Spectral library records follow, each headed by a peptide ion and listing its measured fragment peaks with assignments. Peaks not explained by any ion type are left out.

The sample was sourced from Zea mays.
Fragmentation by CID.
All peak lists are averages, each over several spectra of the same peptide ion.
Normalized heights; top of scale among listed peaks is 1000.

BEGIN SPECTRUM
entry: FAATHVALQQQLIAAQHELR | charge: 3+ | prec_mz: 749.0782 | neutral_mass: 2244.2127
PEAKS
    469.2562 | 133 y8++
    470.2532 | 122 b9++
    525.7975 | 80 y9++
    528.2494 | 146 b5
    534.2767 | 183 b10++
    554.2966 | 172 y4
    589.7934 | 95 b11-NH3++
    598.3051 | 358 b11++
    627.3152 | 229 b6
    646.3351 | 88 b12-NH3++
    652.6896 | 81 y17+++
    654.8471 | 235 b12++
    698.3517 | 261 b7
    743.3935 | 160 precursor-NH3+++
    809.9439 | 138 y14++
    811.4353 | 311 b8
    824.4265 | 1000 y7
    859.4768 | 102 y15++
    928.0059 | 90 y16++
    928.5043 | 112 y16++ 13C
    937.5094 | 675 y8
    939.4964 | 395 b9
    1050.5916 | 257 y9
    1067.5464 | 182 b10
    1178.6492 | 111 y10
    1195.6062 | 78 b11
    1196.6108 | 90 b11 13C
END SPECTRUM
Estimated confidence: 0.99

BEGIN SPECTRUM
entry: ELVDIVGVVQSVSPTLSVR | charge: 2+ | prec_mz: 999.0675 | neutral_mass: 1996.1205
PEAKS
    324.1878 | 67 b3-H2O
    457.2219 | 368 b4
    552.2940 | 119 b5-H2O
    641.3852 | 91 a6
    669.3716 | 712 b6
    672.3936 | 601 y6
    726.3953 | 463 b7
    759.4290 | 1000 y7
    807.4611 | 117 b8-H2O
    825.4623 | 778 b8
    828.4570 | 130 y16++
    858.4976 | 277 y8
    924.5267 | 407 b9
    945.5263 | 448 y9
    990.0512 | 93 precursor-H2O++
    1052.5840 | 131 b10
    1073.5829 | 520 y10
    1172.6523 | 395 y11
    1220.6737 | 156 b12-H2O
    1328.7421 | 334 y13
    1329.7404 | 346 y13 13C
    1427.8011 | 125 y14
END SPECTRUM
Estimated confidence: 0.99

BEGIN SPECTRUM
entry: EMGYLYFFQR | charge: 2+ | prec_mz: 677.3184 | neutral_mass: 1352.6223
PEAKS
    233.0905 | 81 a2
    243.0747 | 48 b2-H2O
    300.0951 | 55 b3-H2O
    318.1063 | 83 b3
    352.1261 | 34 internal MGY
    450.2381 | 159 y3
    453.1722 | 99 a4
    463.1573 | 161 b4-H2O
    481.1688 | 66 b4
    566.2543 | 39 a5
    576.2389 | 87 b5-H2O
    580.2803 | 31 y4-NH3
    594.2509 | 52 b5
    597.3046 | 538 y4
    739.2987 | 37 b6-H2O
    743.3409 | 48 y5-NH3
    760.3663 | 1000 y5
    873.4491 | 724 y6
    1036.5114 | 106 y7
    1093.5311 | 420 y8
END SPECTRUM
Estimated confidence: 0.99